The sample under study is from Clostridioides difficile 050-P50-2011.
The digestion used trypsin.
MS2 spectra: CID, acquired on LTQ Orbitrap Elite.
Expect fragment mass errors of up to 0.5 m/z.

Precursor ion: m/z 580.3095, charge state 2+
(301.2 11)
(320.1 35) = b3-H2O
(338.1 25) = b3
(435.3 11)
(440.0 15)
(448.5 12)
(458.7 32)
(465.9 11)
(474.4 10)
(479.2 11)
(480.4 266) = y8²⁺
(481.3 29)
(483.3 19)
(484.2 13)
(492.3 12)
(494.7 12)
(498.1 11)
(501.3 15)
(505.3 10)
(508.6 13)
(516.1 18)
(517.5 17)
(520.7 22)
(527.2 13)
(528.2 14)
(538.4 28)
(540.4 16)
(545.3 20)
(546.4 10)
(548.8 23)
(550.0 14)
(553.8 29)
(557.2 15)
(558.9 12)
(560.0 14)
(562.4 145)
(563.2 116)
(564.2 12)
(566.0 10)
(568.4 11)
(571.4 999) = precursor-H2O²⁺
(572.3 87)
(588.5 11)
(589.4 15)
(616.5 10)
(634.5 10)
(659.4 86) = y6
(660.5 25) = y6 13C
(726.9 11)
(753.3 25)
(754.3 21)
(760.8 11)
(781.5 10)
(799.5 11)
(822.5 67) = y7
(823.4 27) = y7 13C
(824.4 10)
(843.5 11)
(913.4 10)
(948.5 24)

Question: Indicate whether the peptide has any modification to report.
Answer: Modifications to report: none.

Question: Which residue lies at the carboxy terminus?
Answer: Lysine, i.e. K.

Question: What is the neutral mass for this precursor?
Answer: Mass (neutral) 1158.604 Da, computed as (m/z − 1.00728) × 2.

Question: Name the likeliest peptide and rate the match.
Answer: EAHYANLLTK, firm

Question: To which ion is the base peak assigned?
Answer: m/z 571.4 is due to precursor-H2O²⁺, that is, the whole peptide after loss of water.

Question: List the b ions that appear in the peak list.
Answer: b3.